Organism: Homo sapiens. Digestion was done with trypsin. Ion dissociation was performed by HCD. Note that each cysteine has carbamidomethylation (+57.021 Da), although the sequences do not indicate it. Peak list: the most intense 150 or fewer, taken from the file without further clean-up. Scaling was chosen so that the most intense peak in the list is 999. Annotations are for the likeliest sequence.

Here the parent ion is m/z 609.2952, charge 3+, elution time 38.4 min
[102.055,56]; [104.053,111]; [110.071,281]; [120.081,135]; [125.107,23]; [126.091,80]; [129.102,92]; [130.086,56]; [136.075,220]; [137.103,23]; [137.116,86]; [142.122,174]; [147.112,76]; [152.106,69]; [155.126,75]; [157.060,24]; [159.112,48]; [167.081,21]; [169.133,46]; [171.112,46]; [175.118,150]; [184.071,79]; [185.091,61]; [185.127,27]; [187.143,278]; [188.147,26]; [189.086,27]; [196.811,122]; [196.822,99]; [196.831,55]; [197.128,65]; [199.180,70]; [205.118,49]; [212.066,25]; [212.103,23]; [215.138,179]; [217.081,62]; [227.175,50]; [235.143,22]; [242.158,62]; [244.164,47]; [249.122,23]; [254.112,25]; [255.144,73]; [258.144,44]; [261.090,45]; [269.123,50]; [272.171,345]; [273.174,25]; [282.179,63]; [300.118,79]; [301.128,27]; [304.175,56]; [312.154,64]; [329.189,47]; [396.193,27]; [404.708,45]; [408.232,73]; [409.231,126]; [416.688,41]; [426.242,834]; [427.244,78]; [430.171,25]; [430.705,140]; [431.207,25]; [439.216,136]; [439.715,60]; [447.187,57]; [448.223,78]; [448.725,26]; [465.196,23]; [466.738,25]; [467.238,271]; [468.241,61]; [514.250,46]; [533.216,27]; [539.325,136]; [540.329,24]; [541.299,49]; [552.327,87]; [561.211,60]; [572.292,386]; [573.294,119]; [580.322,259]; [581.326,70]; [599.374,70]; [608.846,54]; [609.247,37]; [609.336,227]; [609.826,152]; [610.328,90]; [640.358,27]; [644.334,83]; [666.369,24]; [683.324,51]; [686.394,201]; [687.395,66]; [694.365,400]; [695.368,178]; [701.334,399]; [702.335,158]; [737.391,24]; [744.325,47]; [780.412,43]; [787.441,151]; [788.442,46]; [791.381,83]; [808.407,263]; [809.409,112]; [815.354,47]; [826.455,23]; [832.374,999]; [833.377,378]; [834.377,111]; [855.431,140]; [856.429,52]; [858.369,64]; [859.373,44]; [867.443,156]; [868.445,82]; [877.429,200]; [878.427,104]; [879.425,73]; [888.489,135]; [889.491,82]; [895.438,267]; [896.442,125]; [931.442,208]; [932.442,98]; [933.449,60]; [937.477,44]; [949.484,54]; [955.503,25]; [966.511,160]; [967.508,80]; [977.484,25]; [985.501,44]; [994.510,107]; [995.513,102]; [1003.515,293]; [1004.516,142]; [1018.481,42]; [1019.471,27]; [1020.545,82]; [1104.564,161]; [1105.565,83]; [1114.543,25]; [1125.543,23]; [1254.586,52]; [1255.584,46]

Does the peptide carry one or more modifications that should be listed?
Nope.

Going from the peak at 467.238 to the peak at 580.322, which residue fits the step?
The gap is 113.084, which matches leucine or isoleucine (L/I), residue mass 113.084.

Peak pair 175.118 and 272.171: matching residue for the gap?
The gap is 97.053, which matches proline (P), residue mass 97.053.

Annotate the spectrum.
y1 +R (175.12), y2 +P (272.17), y3 +H (409.23), y3++ (205.12), y4 +Y (572.29), y5 +E (701.33), y6 +M (832.37), y6++ (416.69), y7 +V (931.44), y8 +S (1018.48), b2 +RF (304.18), b3 +Y (467.24), b4 +L (580.32), b5 +N (694.37), b6 +N (808.41), b6++ (404.71), b7 +S (895.44), b7++ (448.22), b8 +V (994.51), b9 +M (1125.54), b10 +E (1254.59), y2-NH3 (255.14), y5-H2O (683.32), y6-NH3 (815.35), b6-NH3 (791.38), b6-NH3++ (396.19), b7-H2O (877.43), b7-H2O++ (439.22), b8-NH3 (977.48), a4 (552.33), a5 (666.37), a6 (780.41), a7 (867.44), a8 (966.51), int. ME (261.09), int. YH (301.13), int. EYH (430.17), int. SVME (447.19), int. MEYH (561.21), imm E (102.06), imm M (104.05), imm H (110.07), imm F (120.08), imm Y (136.08), y2 13C (273.17), b7-H2O++ 13C (439.72), b7++ 13C (448.73), b3 13C (468.24), y4 13C (573.29), b4 13C (581.33), b5 13C (695.37), y5 13C (702.34), b6 13C (809.41), y6 13C (833.38), y6 13C2 (834.38), a7 13C (868.45), b7-H2O 13C (878.43), b7-H2O 13C2 (879.43), b7 13C (896.44), y7 13C (932.44), y7 13C2 (933.45), a8 13C (967.51), b8 13C (995.51), b10 13C (1255.58)

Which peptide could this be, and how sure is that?
- RFYLNNSVMEYHPR (confidence 0.99)

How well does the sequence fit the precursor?
Error -5.0 ppm vs. calculated m/z 609.2983.

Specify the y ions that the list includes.
y1, y2, y3, y4, y5, y6, y7 and y8.

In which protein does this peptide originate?
Cyclin-H (CCNH, P51946), residues 89 to 102.